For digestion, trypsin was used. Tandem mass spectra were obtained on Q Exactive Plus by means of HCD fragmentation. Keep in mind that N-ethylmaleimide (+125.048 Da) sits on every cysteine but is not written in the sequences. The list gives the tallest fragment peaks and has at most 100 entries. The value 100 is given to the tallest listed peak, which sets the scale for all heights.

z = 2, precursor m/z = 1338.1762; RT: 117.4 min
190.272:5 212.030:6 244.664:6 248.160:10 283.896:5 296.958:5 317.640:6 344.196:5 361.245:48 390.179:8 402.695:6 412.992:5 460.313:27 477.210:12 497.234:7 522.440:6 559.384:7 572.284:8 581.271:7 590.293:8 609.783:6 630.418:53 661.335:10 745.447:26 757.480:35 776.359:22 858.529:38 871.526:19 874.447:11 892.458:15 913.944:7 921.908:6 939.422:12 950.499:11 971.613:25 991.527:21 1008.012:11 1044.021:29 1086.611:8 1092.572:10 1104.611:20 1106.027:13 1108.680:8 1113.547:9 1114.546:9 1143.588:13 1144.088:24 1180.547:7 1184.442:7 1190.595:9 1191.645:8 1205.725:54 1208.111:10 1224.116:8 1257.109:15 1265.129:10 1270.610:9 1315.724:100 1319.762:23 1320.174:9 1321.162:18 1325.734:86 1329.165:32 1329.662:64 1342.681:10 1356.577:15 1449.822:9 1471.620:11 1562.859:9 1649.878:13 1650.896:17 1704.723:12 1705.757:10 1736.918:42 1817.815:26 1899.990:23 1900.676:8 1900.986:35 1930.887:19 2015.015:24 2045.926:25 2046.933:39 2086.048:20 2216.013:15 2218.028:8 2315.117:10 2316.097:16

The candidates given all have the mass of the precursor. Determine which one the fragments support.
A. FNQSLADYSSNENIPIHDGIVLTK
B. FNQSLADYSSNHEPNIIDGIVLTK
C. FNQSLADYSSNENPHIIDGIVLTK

C fits best.

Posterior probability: 0.99
Annotated peaks: 248.16 y2 | 361.25 y3 | 390.18 b3 | 460.31 y4 | 477.21 b4 | 572.28 b5-H2O | 590.29 b5 | 630.42 y6 | 661.34 b6 | 745.45 y7 | 776.36 b7 | 858.53 y8 | 939.42 b8 | 950.50 y17^2+ | 971.61 y9 | 1008.01 y18^2+ | 1108.68 y10 | 1143.59 y21^2+ | 1144.09 y21^2+ isotope | 1205.73 y11 | 1265.13 b23^2+ | 1319.76 y12 | 1329.17 precursor-H2O^2+ | 1329.66 precursor-NH3^2+ | 1356.58 b12 | 1562.86 y14 | 1649.88 y15 | 1704.72 b15 | 1736.92 y16 | 1817.82 b16 | 1899.99 y17 | 1900.99 y17 isotope | 1930.89 b17 | 2015.02 y18 | 2045.93 b18 | 2046.93 b18 isotope | 2086.05 y19 | 2216.01 b20 | 2315.12 b21